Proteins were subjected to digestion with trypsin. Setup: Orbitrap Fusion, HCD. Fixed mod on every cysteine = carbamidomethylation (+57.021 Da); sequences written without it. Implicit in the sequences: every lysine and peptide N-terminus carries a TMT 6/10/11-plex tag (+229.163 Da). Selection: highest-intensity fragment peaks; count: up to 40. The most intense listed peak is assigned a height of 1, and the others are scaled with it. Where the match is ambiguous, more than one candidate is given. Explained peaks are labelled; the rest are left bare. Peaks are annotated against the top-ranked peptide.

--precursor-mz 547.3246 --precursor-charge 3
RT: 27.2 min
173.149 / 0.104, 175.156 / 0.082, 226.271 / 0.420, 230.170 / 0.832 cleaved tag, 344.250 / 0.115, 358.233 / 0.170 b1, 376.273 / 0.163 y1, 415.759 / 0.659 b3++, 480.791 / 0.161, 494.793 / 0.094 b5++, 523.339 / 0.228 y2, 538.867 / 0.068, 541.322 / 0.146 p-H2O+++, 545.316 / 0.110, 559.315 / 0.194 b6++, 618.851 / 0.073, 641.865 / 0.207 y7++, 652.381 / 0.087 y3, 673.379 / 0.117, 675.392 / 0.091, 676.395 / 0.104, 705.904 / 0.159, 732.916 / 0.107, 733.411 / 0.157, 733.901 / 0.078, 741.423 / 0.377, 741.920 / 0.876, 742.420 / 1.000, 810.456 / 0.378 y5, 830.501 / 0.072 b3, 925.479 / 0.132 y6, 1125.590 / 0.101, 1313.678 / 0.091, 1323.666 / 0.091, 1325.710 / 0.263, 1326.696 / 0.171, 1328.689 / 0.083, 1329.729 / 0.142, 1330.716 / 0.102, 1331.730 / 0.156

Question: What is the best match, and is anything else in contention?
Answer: QKDGTEFK [0.99]

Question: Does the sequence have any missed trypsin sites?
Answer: 1 missed: after K2.

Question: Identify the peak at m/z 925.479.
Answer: m/z 925.479 is identified as y6, representing the last 6 residues (DGTEFK), charge 1+.